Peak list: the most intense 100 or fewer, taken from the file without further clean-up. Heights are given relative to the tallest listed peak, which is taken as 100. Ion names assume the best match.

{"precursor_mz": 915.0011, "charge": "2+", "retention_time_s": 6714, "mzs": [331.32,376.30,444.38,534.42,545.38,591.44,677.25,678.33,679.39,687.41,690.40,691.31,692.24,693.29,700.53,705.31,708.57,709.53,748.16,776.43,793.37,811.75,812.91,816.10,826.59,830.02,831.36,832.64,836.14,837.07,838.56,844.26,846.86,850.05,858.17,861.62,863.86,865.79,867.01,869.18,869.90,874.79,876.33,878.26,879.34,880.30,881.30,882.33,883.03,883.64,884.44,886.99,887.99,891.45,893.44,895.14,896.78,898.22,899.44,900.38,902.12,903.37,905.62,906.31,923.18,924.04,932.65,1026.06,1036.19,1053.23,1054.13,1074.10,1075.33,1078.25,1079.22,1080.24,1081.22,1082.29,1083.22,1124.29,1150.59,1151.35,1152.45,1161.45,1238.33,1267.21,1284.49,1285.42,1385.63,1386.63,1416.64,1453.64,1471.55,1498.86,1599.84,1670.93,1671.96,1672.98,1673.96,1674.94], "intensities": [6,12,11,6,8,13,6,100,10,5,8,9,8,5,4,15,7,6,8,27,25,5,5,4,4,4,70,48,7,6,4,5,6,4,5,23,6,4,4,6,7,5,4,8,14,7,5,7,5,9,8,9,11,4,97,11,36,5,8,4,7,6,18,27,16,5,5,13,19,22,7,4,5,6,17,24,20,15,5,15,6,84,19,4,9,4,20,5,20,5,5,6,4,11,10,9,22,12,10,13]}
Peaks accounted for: 376.30 is y1, 591.44 is y4, 678.33 is y5, 793.37 is y6, 906.31 is y7, 1053.23 is y8, 1124.29 is y9, 1284.49 is y10, 1385.63 is y11, 1498.86 is y12, 444.38 is b2, 545.38 is b3, 705.31 is b4, 776.43 is b5, 923.18 is b6, 1151.35 is b8, 1238.33 is b9, 1453.64 is b12, 677.25 is a4, 748.16 is a5, 1036.19 is b7 or y8-NH3, 679.39 is y5 13C, 924.04 is b6 13C, 1054.13 is y8 13C, 1152.45 is b8 13C, 1285.42 is y10 13C, 1386.63 is y11 13C
Peptide: [+229.1629]-TLTC[+57.0215]AFLDSGGTK[+229.1629]
Match probability: 0.99
PTMs: a TMT 6/10/11-plex tag on the N-terminus, carbamidomethylation on C4 and a TMT 6/10/11-plex tag on K13; Chemical formula: C74[13C]8H135N17[15N]2O25S; Calculated mass: 1827.9806 Da; Error: +3.8 ppm; Matched intensity: 40%; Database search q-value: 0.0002; Neutral mass: 1827.988 Da; Order taken from the database: G10-T12

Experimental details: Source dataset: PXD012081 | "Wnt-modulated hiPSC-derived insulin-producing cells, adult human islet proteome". Sample organism: Homo sapiens. Conditions of this sample: run type: fraction series; material: hiPSC-derived pancreatic endocrine cells and adult pancreatic islets (mixed in TMT pool); extract: basic pH reversed-phase peptide fraction. The digestion used trypsin. Instrument: Orbitrap Fusion (fragmentation by CID). Low-resolution MS/MS; allow 0.5 m/z on fragment masses.